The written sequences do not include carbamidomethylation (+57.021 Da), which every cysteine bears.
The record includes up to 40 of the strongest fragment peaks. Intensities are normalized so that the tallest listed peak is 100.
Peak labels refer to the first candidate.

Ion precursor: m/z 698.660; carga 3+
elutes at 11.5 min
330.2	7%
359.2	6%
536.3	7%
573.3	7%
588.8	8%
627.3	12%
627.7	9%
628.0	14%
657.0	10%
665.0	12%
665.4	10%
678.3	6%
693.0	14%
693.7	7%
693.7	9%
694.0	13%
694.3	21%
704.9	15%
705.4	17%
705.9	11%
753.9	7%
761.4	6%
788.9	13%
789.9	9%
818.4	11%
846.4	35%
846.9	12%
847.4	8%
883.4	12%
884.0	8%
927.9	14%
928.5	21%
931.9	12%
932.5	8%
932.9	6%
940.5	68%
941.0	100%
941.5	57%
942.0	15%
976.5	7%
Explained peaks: b3 at 330.2, y9²⁺ at 536.3, b5 at 573.3, y16³⁺ at 627.7, y17³⁺ at 665.4, parent-H2O³⁺ at 693.0, y12²⁺ at 704.9, y6 at 705.4, y14²⁺ at 818.4, y16²⁺ at 940.5
Likeliest peptide: TIDENISHLHDNMQNANK
Probability: 90%
Modified residues: none
Molecular formula: C85H136N28O32S
Monoisotopic mass: 2092.9596 Da
Explained intensity: 25%
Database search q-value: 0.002
Source protein: Syntaxin VAM3 (VAM3, Q12241)
Residues: 230-247
Protein's organism: Saccharomyces cerevisiae
Measured neutral mass: 2092.958 Da
Peptide ends: one end was not made by the enzyme
Residues whose order the peaks leave open: S7-L9, H10-N12, M13-K18

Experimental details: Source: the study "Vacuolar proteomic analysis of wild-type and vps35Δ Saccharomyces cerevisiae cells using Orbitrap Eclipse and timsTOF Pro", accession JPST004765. The sample under study is from Saccharomyces cerevisiae. Digestion enzyme: trypsin. Low-resolution MS/MS; allow 0.5 m/z on fragment masses.